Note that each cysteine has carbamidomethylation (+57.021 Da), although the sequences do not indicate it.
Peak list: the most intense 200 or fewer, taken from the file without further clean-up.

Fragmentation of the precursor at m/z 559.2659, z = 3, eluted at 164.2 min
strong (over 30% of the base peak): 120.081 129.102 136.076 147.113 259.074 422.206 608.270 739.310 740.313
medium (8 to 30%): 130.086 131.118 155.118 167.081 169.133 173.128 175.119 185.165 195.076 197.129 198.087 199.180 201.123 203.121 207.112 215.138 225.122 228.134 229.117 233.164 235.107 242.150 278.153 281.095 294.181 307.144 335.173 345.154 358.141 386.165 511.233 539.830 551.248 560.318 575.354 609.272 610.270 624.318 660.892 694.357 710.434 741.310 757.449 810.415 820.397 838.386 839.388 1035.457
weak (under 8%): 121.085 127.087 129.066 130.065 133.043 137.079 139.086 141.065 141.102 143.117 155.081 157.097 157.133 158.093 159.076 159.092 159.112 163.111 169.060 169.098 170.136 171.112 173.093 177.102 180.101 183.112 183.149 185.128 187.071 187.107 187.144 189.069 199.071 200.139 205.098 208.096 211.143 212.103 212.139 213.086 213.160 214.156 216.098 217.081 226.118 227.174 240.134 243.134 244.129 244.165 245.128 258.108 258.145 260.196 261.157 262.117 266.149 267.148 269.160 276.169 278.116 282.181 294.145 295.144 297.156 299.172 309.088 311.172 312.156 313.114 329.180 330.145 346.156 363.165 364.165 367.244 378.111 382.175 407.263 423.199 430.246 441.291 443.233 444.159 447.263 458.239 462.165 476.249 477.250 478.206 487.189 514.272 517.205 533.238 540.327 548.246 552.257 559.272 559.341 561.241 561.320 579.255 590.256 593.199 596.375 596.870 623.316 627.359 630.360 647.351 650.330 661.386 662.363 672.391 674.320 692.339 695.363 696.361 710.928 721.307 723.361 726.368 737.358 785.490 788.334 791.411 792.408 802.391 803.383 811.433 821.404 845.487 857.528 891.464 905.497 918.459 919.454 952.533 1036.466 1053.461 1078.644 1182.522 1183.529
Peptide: LQSFFGGTVMGESGMK
Reliability: 99%
Molecular formula: C73H114N18O23S2; Theoretical neutral mass: 1674.7746 Da; Error: +0.8 ppm; Share of listed intensity explained: 43%; Neutral mass: 1674.776 Da; Order not shown by the fragments: L1-Q2
Peak identities:
120.081: Imm-F
121.085: Imm-F+i
129.102: y1-18
130.086: y1-17
147.113: y1
198.087: GGT-18 internal
214.156: a2
216.098: GGT internal
225.122: b2-17
240.134: GTV-18 internal
242.150: b2
258.145: GTV internal
262.117: FGG internal
278.153: y2
311.172: b3-18
312.156: b3-17
329.180: b3
335.173: y3
345.154: QSF-18 internal
346.156: QSF-18 internal+i
363.165: QSF internal
364.165: SFF-18 internal
382.175: SFF internal
422.206: y4
458.239: b4-18
476.249: b4
533.238: y5-18
551.248: y5
552.257: y5+i
590.256: y6-18
608.270: y6
609.272: y6+i
610.270: y6+2i
623.316: b5
737.358: b7
739.310: y7
740.313: y7+i
741.310: y7+2i
820.397: b8-18
821.404: b8-18+i
838.386: y8
839.388: y8+i
1035.457: y11-18
1036.466: y11-18+i
1053.461: y11
1182.522: y12-18
1183.529: y12-18+i

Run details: Species of origin: Homo sapiens. Experimental condition: material: cell line; strain: JHOS2. Digestion of the proteins employed trypsin. Ions fragmented via HCD.